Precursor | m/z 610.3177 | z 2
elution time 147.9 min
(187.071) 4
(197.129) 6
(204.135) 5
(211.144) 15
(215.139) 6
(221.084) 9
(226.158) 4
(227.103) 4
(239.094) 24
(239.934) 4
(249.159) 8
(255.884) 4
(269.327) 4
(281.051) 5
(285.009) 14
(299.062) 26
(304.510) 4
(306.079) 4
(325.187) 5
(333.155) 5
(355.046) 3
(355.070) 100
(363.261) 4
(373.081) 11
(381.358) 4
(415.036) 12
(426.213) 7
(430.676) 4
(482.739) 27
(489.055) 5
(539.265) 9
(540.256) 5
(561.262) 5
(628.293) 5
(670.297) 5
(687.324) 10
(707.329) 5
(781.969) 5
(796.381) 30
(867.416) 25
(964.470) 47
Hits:
1. AALPAWANFMK, probability 0.90
Share of listed intensity explained: 34%
Cleavages seen: 4 of 10
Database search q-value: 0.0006
Residues the ladder does not order: A1-L3, W6-A7, N8-K11
Peak annotations: {"internal-ANF": 333.16, "internal-PAWA": 426.21, "y8++": 482.74, "y4": 539.27, "internal-PAWAN": 540.26, "internal-PAWANF": 687.32, "y6": 796.38, "y7": 867.42, "y8": 964.47}

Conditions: Source species: Chlorobaculum tepidum TLS. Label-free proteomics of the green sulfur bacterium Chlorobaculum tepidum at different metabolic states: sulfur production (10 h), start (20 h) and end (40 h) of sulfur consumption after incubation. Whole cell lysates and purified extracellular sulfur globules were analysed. The sample: material: whole cell lysate; time: 40 hours post incubation. Protein cleavage by trypsin. The method of fragmentation was HCD.